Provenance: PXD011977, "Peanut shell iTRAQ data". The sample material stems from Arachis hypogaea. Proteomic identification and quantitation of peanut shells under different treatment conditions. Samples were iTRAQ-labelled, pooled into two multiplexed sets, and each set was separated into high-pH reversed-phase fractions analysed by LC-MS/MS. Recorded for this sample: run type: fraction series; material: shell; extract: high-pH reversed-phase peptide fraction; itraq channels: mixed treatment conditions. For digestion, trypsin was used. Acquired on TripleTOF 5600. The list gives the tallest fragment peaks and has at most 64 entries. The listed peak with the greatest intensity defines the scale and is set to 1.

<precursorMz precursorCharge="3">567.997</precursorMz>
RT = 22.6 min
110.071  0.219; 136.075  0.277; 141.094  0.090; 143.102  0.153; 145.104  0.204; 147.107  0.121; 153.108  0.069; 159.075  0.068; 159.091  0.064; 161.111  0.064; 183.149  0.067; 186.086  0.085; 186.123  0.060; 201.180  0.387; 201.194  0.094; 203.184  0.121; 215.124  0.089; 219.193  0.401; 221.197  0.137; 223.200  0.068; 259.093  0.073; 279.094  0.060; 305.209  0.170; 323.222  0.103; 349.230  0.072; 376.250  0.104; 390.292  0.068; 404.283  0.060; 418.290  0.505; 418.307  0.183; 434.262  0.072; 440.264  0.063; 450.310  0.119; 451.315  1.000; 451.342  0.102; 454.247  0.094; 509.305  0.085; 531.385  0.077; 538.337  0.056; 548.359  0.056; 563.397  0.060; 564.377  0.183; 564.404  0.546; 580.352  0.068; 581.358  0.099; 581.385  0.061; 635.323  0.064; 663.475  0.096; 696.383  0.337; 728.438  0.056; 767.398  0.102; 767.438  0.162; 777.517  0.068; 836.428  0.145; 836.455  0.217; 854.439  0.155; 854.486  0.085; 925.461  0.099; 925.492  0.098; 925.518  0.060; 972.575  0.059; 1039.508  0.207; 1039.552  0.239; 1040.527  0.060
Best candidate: [+304.2054]-LYDASANVLK[+304.2054] [very high]
Bond coverage: 9 of 9; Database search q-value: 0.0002; Precursor neutral mass: 1700.969 Da; Order taken from the database: none
Peak annotations: {"451.315": "y1+", "564.404": "y2+", "418.290": "b1+", "696.383": "b3+", "136.075": "Imm-Y", "1039.552": "b7+", "836.455": "b5-H2O+", "767.438": "b4+", "854.439": "b5+", "581.358": "b2+", "925.492": "b6+", "663.475": "y3+", "186.086": "internal AN", "159.075": "internal AS", "777.517": "y4+"}